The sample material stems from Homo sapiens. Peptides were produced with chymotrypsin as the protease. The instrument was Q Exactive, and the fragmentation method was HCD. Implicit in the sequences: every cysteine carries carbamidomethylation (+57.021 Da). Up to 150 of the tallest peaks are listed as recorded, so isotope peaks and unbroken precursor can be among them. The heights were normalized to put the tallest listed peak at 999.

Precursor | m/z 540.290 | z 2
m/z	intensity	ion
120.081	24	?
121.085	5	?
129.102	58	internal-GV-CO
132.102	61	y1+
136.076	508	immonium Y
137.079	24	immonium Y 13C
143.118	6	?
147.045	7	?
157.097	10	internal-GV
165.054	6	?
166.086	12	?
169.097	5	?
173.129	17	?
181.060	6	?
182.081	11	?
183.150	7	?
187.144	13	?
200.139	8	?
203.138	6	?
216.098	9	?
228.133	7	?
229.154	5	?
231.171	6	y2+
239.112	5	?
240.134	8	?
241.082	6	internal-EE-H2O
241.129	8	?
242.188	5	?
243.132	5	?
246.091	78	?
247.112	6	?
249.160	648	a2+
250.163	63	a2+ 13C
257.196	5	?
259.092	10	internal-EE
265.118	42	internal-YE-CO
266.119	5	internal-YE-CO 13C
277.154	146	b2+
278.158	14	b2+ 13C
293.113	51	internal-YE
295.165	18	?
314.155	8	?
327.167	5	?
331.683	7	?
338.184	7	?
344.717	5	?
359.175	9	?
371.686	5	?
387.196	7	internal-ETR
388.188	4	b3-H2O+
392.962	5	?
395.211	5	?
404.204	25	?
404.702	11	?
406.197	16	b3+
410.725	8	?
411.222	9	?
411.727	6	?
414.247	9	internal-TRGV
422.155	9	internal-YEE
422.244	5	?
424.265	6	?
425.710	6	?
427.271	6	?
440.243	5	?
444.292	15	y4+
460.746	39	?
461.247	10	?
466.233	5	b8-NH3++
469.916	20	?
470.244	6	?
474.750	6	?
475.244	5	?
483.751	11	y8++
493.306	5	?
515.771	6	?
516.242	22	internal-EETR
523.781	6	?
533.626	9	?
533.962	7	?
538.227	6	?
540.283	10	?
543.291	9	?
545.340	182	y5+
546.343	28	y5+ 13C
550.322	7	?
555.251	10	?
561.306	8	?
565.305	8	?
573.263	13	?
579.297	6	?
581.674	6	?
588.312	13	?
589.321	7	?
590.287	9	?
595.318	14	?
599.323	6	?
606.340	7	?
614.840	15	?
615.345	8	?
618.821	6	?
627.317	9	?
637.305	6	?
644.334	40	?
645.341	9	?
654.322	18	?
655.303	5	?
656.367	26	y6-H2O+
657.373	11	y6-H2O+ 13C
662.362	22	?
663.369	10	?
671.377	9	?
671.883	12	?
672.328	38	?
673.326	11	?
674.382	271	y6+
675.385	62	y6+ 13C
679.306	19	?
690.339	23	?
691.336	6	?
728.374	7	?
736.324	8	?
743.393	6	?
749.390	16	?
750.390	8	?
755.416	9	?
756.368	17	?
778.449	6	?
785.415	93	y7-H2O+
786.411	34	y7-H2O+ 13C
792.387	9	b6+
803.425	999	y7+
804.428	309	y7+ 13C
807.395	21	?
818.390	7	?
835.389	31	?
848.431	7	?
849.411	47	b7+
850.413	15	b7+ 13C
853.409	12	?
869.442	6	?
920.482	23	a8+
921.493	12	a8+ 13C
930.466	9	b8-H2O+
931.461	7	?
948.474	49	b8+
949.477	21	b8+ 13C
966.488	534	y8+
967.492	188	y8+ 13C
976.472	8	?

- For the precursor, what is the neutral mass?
  First m/z − 1.00728, then × 2: 1078.565 Da.

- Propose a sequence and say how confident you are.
  1. IYEETRGVL (0.99)

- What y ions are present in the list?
  y1, y2, y4, y5, y6, y7 and y8.

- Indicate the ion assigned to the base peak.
  It is y7+ at m/z 803.425: the last 7 residues (EETRGVL), charge 1+.